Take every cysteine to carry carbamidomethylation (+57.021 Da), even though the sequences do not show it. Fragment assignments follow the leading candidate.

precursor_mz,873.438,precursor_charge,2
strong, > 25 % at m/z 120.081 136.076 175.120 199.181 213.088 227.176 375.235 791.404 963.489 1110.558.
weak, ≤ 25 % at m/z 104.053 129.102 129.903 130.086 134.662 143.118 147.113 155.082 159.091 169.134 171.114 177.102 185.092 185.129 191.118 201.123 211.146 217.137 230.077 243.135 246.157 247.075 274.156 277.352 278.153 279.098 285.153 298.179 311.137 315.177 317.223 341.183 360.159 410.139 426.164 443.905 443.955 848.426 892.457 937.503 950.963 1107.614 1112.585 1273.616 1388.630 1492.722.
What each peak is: y1 175.120; y3 375.235; y7 791.404; y8 892.457; y9 963.489; y10 1110.558; y11 1273.616; b2 227.176; a2 199.181; int PG 155.082; int TV 201.123; int MD 247.075; int DY 279.098; int YF 311.137; int LMD 360.159; int MDY 410.139; int DYF 426.164; imm M 104.053; imm F 120.081; imm Y 136.076
Possible peptides:
  LLMDYFATPGFDTVR | near certain
Mods: none
Calculated mass: 1744.8494 Da
Intensity explained: 69%
Bonds covered: 8 of 14
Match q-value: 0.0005
Source protein: Tetratricopeptide repeat protein (HMPREF9195_01500, A0AA87TEJ0)
Residues: 270-284
Precursor neutral mass: 1744.861 Da
Residues the ladder does not order: M3-D4, P9-D12, T13-V14

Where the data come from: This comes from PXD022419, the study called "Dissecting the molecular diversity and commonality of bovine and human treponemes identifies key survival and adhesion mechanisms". Experimental condition: material: cell pellet. Proteolytic enzyme: trypsin. Mass spectrometer: Q Exactive.